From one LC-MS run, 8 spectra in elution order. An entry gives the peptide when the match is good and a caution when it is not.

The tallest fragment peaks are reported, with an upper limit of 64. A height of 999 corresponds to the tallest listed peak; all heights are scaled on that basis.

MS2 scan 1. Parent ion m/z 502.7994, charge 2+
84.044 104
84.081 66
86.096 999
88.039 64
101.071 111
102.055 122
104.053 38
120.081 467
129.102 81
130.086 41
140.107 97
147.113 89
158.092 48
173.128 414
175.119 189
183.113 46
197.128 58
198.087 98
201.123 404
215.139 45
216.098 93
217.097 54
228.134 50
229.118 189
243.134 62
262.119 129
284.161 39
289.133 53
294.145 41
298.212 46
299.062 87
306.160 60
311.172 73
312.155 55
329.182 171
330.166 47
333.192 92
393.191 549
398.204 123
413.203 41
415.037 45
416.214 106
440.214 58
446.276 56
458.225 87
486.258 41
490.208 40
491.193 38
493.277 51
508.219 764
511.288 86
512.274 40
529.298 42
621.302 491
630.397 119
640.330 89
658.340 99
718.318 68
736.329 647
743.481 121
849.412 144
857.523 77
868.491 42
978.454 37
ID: FNIK(+56.03)LWK
Reliability: moderate, 75%
Runners-up: anything else (very weak, 25%)
Precursor neutral mass: 1003.584 Da
Peak labels:
84.044 104 ?
84.081 66 K-NH3 immonium
86.096 999 L/I immonium
88.039 64 ?
101.071 111 ?
102.055 122 ?
104.053 38 ?
120.081 467 F immonium
129.102 81 y1-H2O
130.086 41 y1-NH3
140.107 97 ?
147.113 89 y1
158.092 48 ?
173.128 414 ?
175.119 189 ?
183.113 46 ?
197.128 58 ?
198.087 98 ?
201.123 404 ?
215.139 45 ?
216.098 93 ?
217.097 54 ?
228.134 50 ?
229.118 189 ?
243.134 62 ?
262.119 129 b2
284.161 39 ?
289.133 53 ?
294.145 41 ?
298.212 46 ?
299.062 87 ?
306.160 60 ?
311.172 73 ?
312.155 55 ?
329.182 171 ?
330.166 47 ?
333.192 92 y2
393.191 549 ?
398.204 123 ?
413.203 41 ?
415.037 45 ?
416.214 106 ?
440.214 58 ?
446.276 56 y3
458.225 87 ?
486.258 41 ?
490.208 40 ?
491.193 38 ?
493.277 51 ?
508.219 764 ?
511.288 86 ?
512.274 40 ?
529.298 42 ?
621.302 491 ?
630.397 119 y4
640.330 89 ?
658.340 99 ?
718.318 68 ?
736.329 647 ?
743.481 121 y5
849.412 144 ?
857.523 77 y6
868.491 42 ?
978.454 37 ?

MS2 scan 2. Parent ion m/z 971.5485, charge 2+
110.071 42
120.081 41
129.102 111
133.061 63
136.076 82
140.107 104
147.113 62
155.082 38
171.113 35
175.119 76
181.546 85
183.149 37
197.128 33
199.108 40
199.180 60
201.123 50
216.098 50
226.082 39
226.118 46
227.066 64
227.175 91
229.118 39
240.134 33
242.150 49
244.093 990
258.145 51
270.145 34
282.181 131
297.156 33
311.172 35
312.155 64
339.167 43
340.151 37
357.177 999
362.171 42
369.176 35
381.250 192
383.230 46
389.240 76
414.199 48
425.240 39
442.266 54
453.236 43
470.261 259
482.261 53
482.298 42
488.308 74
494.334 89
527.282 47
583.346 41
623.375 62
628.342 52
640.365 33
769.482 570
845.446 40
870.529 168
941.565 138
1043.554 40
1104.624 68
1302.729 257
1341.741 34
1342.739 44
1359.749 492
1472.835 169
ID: DQLLLGPTYATPK(+56.03)VLEK
Reliability: strong, 90%
Runners-up: none
Calculated mass: 1941.0823 Da
Error: +0.1 ppm
Share of listed intensity explained: 84%
Species: Homo sapiens
Precursor neutral mass: 1941.082 Da
Residues whose order the peaks leave open: D1-Q2, P7-T8, P12-K13, L15-E16
Peak labels:
110.071 42 ?
120.081 41 ?
129.102 111 y1-H2O
133.061 63 ?
136.076 82 Y immonium
140.107 104 ?
147.113 62 y1
155.082 38 internal-GP
171.113 35 internal-LG
175.119 76 ?
181.546 85 ?
183.149 37 ?
197.128 33 ?
199.108 40 internal-PT
199.180 60 internal-LL-CO
201.123 50 ?
216.098 50 a2
226.082 39 b2-H2O
226.118 46 ?
227.066 64 b2-NH3
227.175 91 internal-LL
229.118 39 ?
240.134 33 ?
242.150 49 internal-QL
244.093 990 b2
258.145 51 y2-H2O
270.145 34 internal-ATP
282.181 131 internal-PK(+56.03)
297.156 33 ?
311.172 35 ?
312.155 64 ?
339.167 43 b3-H2O
340.151 37 b3-NH3
357.177 999 b3
362.171 42 internal-PTY
369.176 35 ?
381.250 192 internal-PK(+56.03)V
383.230 46 internal-TPK(+56.03)
389.240 76 y3
414.199 48 ?
425.240 39 ?
442.266 54 a4
453.236 43 b4-NH3
470.261 259 b4
482.261 53 ?
482.298 42 internal-TPK(+56.03)V
488.308 74 y4
494.334 89 internal-PK(+56.03)VL
527.282 47 ?
583.346 41 b5
623.375 62 internal-PK(+56.03)VLE
628.342 52 ?
640.365 33 b6
769.482 570 y6
845.446 40 ?
870.529 168 y7
941.565 138 y8
1043.554 40 ?
1104.624 68 y9
1302.729 257 y11
1341.741 34 y12-H2O
1342.739 44 y12-H2O M+1
1359.749 492 y12
1472.835 169 y13

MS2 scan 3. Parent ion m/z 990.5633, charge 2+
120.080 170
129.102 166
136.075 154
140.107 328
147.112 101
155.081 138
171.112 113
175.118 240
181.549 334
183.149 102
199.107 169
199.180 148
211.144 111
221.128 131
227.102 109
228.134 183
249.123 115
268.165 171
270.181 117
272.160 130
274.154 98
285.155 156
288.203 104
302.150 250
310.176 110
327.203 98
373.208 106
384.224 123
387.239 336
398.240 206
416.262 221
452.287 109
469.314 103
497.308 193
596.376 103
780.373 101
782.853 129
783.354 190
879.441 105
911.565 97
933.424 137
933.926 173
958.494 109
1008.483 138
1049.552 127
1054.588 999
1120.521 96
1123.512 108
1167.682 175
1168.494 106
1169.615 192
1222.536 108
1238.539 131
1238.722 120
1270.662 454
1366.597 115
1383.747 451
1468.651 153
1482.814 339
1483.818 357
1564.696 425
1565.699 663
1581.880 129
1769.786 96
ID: LGVQVVITDPEK(+56.03)LDQIR picked at isotope +1
Reliability: strong, 90%
Runners-up: none
Calculated mass: 1978.1099 Da
Share of listed intensity explained: 39%
Species: Homo sapiens
Precursor neutral mass: 1979.112 Da (M+1 peak)
Residues whose order the peaks leave open: L1-G2, P10-D14
Peak labels:
120.080 170 ?
129.102 166 ?
136.075 154 ?
140.107 328 ?
147.112 101 ?
155.081 138 ?
171.112 113 b2
175.118 240 y1
181.549 334 ?
183.149 102 ?
199.107 169 ?
199.180 148 ?
211.144 111 ?
221.128 131 ?
227.102 109 ?
228.134 183 ?
249.123 115 ?
268.165 171 ?
270.181 117 b3
272.160 130 ?
274.154 98 ?
285.155 156 internal-GVQ
288.203 104 y2
302.150 250 ?
310.176 110 ?
327.203 98 internal-VQV
373.208 106 ?
384.224 123 internal-GVQV
387.239 336 ?
398.240 206 b4
416.262 221 y3
452.287 109 ?
469.314 103 a5
497.308 193 b5
596.376 103 b6
780.373 101 ?
782.853 129 ?
783.354 190 ?
879.441 105 ?
911.565 97 ?
933.424 137 ?
933.926 173 ?
958.494 109 ?
1008.483 138 ?
1049.552 127 ?
1054.588 999 y8
1120.521 96 ?
1123.512 108 ?
1167.682 175 ?
1168.494 106 ?
1169.615 192 y9
1222.536 108 ?
1238.539 131 ?
1238.722 120 ?
1270.662 454 y10
1366.597 115 ?
1383.747 451 y11
1468.651 153 ?
1482.814 339 y12
1483.818 357 y12 M+1
1564.696 425 ?
1565.699 663 ?
1581.880 129 y13
1769.786 96 ?

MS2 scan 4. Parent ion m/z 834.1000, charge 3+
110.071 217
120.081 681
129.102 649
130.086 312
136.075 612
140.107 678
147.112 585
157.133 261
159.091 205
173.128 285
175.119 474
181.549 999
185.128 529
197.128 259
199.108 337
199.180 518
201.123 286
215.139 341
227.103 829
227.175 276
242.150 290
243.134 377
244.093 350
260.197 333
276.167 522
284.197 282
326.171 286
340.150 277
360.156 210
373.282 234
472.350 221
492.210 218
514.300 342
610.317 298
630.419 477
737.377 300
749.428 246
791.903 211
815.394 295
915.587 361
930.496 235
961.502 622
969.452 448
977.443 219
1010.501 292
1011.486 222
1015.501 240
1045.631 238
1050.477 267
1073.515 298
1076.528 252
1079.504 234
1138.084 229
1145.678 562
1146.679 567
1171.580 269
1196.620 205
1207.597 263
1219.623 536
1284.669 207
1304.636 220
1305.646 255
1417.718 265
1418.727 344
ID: IAVYSC(+57.02)PFDGMITETK(+56.03)GTVLIK picked at isotope +1
Reliability: weak, 40%
Runners-up: anything else (weak, 60%)
Precursor neutral mass: 2499.278 Da (M+1 peak)
Peak labels:
110.071 217 ?
120.081 681 F immonium
129.102 649 y1-H2O
130.086 312 y1-NH3
136.075 612 Y immonium
140.107 678 ?
147.112 585 y1
157.133 261 a2
159.091 205 ?
173.128 285 ?
175.119 474 ?
181.549 999 ?
185.128 529 b2
197.128 259 ?
199.108 337 ?
199.180 518 ?
201.123 286 ?
215.139 341 ?
227.103 829 ?
227.175 276 ?
242.150 290 ?
243.134 377 ?
244.093 350 ?
260.197 333 y2
276.167 522 ?
284.197 282 b3
326.171 286 ?
340.150 277 ?
360.156 210 internal-PFD
373.282 234 y3
472.350 221 y4
492.210 218 ?
514.300 342 y9-NH3²⁺
610.317 298 ?
630.419 477 y6
737.377 300 ?
749.428 246 ?
791.903 211 ?
815.394 295 ?
915.587 361 y8
930.496 235 ?
961.502 622 ?
969.452 448 ?
977.443 219 ?
1010.501 292 ?
1011.486 222 ?
1015.501 240 ?
1045.631 238 ?
1050.477 267 ?
1073.515 298 ?
1076.528 252 ?
1079.504 234 ?
1138.084 229 ?
1145.678 562 y10
1146.679 567 y10 M+1
1171.580 269 ?
1196.620 205 ?
1207.597 263 ?
1219.623 536 ?
1284.669 207 ?
1304.636 220 ?
1305.646 255 ?
1417.718 265 ?
1418.727 344 ?

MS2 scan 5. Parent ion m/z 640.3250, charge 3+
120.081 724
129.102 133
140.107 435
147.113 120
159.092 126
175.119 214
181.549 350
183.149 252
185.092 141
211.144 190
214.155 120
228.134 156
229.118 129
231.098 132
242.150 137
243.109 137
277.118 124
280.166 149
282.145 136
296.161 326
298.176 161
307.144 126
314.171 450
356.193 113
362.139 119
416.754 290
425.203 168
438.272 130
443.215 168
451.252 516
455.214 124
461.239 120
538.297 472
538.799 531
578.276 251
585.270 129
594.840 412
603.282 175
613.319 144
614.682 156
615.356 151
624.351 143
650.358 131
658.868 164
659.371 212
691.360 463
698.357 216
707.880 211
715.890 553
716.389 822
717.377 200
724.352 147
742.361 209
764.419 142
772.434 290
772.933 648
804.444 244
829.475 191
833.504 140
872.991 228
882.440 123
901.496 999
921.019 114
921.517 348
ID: EAVEK(+56.03)EFEPLLNWMK
Reliability: strong, 90%
Runners-up: none
Calculated mass: 1917.9546 Da
Error: -0.8 ppm
Share of listed intensity explained: 31%
Species: Homo sapiens
Precursor neutral mass: 1917.953 Da
Residues whose order the peaks leave open: E1-K5, F7-E8, N12-M14
Peak labels:
120.081 724 F immonium
129.102 133 y1-H2O
140.107 435 ?
147.113 120 y1
159.092 126 W immonium
175.119 214 ?
181.549 350 ?
183.149 252 ?
185.092 141 ?
211.144 190 ?
214.155 120 ?
228.134 156 ?
229.118 129 ?
231.098 132 ?
242.150 137 ?
243.109 137 ?
277.118 124 ?
280.166 149 ?
282.145 136 b3-H2O
296.161 326 ?
298.176 161 ?
307.144 126 ?
314.171 450 ?
356.193 113 ?
362.139 119 ?
416.754 290 ?
425.203 168 internal-EK(+56.03)E-H2O
438.272 130 internal-PLLN
443.215 168 internal-EK(+56.03)E
451.252 516 y7²⁺
455.214 124 ?
461.239 120 internal-K(+56.03)EF
538.297 472 ?
538.799 531 ?
578.276 251 y4
585.270 129 ?
594.840 412 ?
603.282 175 ?
613.319 144 b5
614.682 156 ?
615.356 151 ?
624.351 143 internal-PLLNW
650.358 131 ?
658.868 164 ?
659.371 212 ?
691.360 463 y5
698.357 216 ?
707.880 211 ?
715.890 553 ?
716.389 822 ?
717.377 200 ?
724.352 147 b6-H2O
742.361 209 b6
764.419 142 ?
772.434 290 ?
772.933 648 ?
804.444 244 y6
829.475 191 ?
833.504 140 ?
872.991 228 ?
882.440 123 ?
901.496 999 y7
921.019 114 ?
921.517 348 ?

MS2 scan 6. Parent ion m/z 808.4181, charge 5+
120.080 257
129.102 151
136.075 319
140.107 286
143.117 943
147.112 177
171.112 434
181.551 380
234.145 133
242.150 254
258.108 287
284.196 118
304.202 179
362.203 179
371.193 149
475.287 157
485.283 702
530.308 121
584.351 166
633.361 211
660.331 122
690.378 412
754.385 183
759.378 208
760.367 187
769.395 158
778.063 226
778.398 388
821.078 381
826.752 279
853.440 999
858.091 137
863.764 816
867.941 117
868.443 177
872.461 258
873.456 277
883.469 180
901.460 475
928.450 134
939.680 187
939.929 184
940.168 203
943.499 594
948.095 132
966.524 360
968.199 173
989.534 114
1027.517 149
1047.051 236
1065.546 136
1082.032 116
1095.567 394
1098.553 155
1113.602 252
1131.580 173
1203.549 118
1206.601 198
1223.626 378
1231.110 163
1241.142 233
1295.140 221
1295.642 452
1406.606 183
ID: GITGVEDKESWHGKPLPK(+56.03)NMAEQIIQEIYSQIQSK
Reliability: moderate, 70%
Runners-up: GITGVEDK(+56.03)ESWHGKPLPKNMAEQIIQEIYSQIQSK (very weak, 10%); anything else (very weak, 20%)
Precursor neutral mass: 4037.054 Da
Peak labels under the best match:
120.080 257 ?
129.102 151 y1-H2O
136.075 319 Y immonium
140.107 286 ?
143.117 943 a2
147.112 177 y1
171.112 434 b2
181.551 380 ?
234.145 133 y2
242.150 254 internal-QI
258.108 287 internal-EQ
284.196 118 ?
304.202 179 ?
362.203 179 y3
371.193 149 internal-EQI
475.287 157 y4
485.283 702 ?
530.308 121 ?
584.351 166 ?
633.361 211 ?
660.331 122 ?
690.378 412 y6
754.385 183 b20³⁺
759.378 208 ?
760.367 187 ?
769.395 158 ?
778.063 226 b21³⁺
778.398 388 b21³⁺ M+1
821.078 381 b22³⁺
826.752 279 ?
853.440 999 y7
858.091 137 ?
863.764 816 b23³⁺
867.941 117 b16²⁺
868.443 177 b16²⁺ M+1
872.461 258 ?
873.456 277 ?
883.469 180 ?
901.460 475 b24³⁺
928.450 134 ?
939.680 187 ?
939.929 184 ?
940.168 203 ?
943.499 594 ?
948.095 132 ?
966.524 360 y8
968.199 173 ?
989.534 114 ?
1027.517 149 ?
1047.051 236 ?
1065.546 136 b19²⁺
1082.032 116 ?
1095.567 394 y9
1098.553 155 ?
1113.602 252 ?
1131.580 173 ?
1203.549 118 ?
1206.601 198 y10-NH3
1223.626 378 y10
1231.110 163 b22²⁺
1241.142 233 ?
1295.140 221 b23²⁺
1295.642 452 b23²⁺ M+1
1406.606 183 ?

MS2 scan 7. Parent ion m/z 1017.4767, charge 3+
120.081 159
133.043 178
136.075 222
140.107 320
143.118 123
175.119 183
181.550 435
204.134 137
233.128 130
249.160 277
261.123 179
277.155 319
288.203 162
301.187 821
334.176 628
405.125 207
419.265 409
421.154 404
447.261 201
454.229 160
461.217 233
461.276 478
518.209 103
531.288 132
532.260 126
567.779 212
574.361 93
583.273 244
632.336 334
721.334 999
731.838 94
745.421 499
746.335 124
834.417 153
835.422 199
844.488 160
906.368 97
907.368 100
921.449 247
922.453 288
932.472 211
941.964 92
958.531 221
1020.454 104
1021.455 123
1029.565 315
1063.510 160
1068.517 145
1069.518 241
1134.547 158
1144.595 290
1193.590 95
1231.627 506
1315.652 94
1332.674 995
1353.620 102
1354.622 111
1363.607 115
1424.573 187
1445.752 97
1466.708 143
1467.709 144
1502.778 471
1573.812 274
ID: YLGIPGDK(+56.03)EYC(+57.02)ISSDDLFSLPYC(+57.02)PGK
Reliability: weak, 40%
Runners-up: anything else (weak, 60%)
Precursor neutral mass: 3049.408 Da
Peak labels:
120.081 159 F immonium
133.043 178 C(cam) immonium
136.075 222 Y immonium
140.107 320 ?
143.118 123 ?
175.119 183 ?
181.550 435 ?
204.134 137 y2
233.128 130 ?
249.160 277 a2
261.123 179 ?
277.155 319 b2
288.203 162 ?
301.187 821 y3
334.176 628 b3
405.125 207 internal-SSDD
419.265 409 a4
421.154 404 internal-PYC(+57.02)
447.261 201 b4
454.229 160 internal-PGDK(+56.03)
461.217 233 y4
461.276 478 internal-LFSL
518.209 103 internal-PYC(+57.02)P
531.288 132 ?
532.260 126 ?
567.779 212 ?
574.361 93 ?
583.273 244 internal-PGDK(+56.03)E
632.336 334 ?
721.334 999 y6
731.838 94 ?
745.421 499 ?
746.335 124 internal-PGDK(+56.03)EY
834.417 153 y7
835.422 199 ?
844.488 160 ?
906.368 97 ?
907.368 100 ?
921.449 247 y8
922.453 288 y8 M+1
932.472 211 ?
941.964 92 ?
958.531 221 ?
1020.454 104 ?
1021.455 123 ?
1029.565 315 ?
1063.510 160 ?
1068.517 145 y9
1069.518 241 ?
1134.547 158 ?
1144.595 290 ?
1193.590 95 ?
1231.627 506 ?
1315.652 94 ?
1332.674 995 ?
1353.620 102 ?
1354.622 111 ?
1363.607 115 ?
1424.573 187 ?
1445.752 97 ?
1466.708 143 ?
1467.709 144 ?
1502.778 471 ?
1573.812 274 ?

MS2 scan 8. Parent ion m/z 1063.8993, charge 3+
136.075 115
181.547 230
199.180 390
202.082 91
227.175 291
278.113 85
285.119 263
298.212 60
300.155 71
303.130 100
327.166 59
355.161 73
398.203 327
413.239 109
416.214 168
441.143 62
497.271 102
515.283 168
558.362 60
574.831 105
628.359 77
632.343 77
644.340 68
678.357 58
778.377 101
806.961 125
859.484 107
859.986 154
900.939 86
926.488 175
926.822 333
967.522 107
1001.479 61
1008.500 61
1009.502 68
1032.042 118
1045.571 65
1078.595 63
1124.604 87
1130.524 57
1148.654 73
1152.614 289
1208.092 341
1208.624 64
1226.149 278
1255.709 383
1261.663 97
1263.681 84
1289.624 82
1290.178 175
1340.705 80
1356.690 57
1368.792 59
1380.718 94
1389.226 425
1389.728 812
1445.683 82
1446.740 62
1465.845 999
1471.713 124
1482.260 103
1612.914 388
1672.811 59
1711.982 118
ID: LLADPTGAFGK(+56.03)ETDLLLDDSLVSIFGNRR
Reliability: weak, 40%
Runners-up: anything else (weak, 60%)
Precursor neutral mass: 3188.676 Da
Peak labels:
136.075 115 ?
181.547 230 ?
199.180 390 a2
202.082 91 ?
227.175 291 b2
278.113 85 ?
285.119 263 ?
298.212 60 b3
300.155 71 internal-LAD
303.130 100 ?
327.166 59 internal-PTGA
355.161 73 ?
398.203 327 ?
413.239 109 b4
416.214 168 ?
441.143 62 ?
497.271 102 ?
515.283 168 ?
558.362 60 ?
574.831 105 y10²⁺
628.359 77 ?
632.343 77 y11²⁺
644.340 68 ?
678.357 58 ?
778.377 101 ?
806.961 125 ?
859.484 107 y15²⁺
859.986 154 y15²⁺ M+1
900.939 86 ?
926.488 175 ?
926.822 333 ?
967.522 107 y17²⁺
1001.479 61 ?
1008.500 61 ?
1009.502 68 ?
1032.042 118 y18²⁺
1045.571 65 ?
1078.595 63 ?
1124.604 87 ?
1130.524 57 ?
1148.654 73 y10
1152.614 289 y20²⁺
1208.092 341 ?
1208.624 64 ?
1226.149 278 y21²⁺
1255.709 383 ?
1261.663 97 y22²⁺
1263.681 84 y11
1289.624 82 ?
1290.178 175 y23²⁺
1340.705 80 y24²⁺
1356.690 57 ?
1368.792 59 ?
1380.718 94 y25-NH3²⁺
1389.226 425 y25²⁺
1389.728 812 y25²⁺ M+1
1445.683 82 ?
1446.740 62 y26²⁺
1465.845 999 ?
1471.713 124 ?
1482.260 103 y27²⁺
1612.914 388 ?
1672.811 59 ?
1711.982 118 ?

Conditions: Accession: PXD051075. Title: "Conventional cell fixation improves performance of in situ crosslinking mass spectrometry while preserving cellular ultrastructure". The study covers Escherichia coli and Homo sapiens. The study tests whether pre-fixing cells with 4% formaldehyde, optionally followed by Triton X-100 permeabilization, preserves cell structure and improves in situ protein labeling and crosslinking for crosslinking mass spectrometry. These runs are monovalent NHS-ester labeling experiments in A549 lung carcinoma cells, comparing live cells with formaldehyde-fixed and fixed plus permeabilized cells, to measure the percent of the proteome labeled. The sample: strain: A549; material: cells; treatment: no fixation; dose: 1 mM labeling reagent; time: 30 min labeling; medium: Ham's F-12K with 10% FBS. Peptides were produced with trypsin as the protease. How were the spectra acquired? On Orbitrap Eclipse, using HCD.